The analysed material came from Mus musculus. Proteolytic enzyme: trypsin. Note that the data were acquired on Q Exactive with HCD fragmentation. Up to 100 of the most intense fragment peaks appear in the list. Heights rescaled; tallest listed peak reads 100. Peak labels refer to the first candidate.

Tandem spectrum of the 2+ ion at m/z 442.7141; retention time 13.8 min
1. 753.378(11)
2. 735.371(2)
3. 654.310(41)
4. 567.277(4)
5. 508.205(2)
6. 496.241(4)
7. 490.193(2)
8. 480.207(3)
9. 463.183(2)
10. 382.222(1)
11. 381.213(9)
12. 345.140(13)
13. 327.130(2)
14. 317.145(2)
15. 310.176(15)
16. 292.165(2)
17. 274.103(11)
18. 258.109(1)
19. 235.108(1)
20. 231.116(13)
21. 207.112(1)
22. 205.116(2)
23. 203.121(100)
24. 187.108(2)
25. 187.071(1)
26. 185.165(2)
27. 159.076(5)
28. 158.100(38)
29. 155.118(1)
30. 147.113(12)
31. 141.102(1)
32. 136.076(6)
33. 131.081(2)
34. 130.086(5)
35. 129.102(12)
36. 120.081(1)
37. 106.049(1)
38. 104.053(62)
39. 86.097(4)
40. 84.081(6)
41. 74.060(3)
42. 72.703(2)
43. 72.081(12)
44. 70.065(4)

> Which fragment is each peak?
ion	m/z
y1	147.113
y2	310.176
y3	381.213
y4	496.241
y5	567.277
y6	654.310
y7	753.378
b2	231.116
y1-H2O	129.102
y1-NH3	130.086
y2-H2O	292.165
y7-H2O	735.371
a2	203.121
int. SA-CO	131.081
int. SA	159.076
int. AD	187.071
int. VS	187.108
int. AY-CO	207.112
int. AY	235.108
int. ADA	258.109
int. SAD	274.103
int. SADA	345.140
immonium V	72.081
immonium K-NH3	84.081
immonium M	104.053
immonium Y	136.076

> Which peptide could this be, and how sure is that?
MVSADAYK - very strong

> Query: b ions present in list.
b2.

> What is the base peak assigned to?
The peak at m/z 203.121 is the ion a2, which here means the first 2 residues (MV), charge 1+, minus CO.

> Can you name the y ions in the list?
y1, y2, y3, y4, y5, y6 and y7.

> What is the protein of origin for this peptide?
2',3'-cyclic-nucleotide 3'-phosphodiesterase (Cnp, P16330), residues 80 to 87.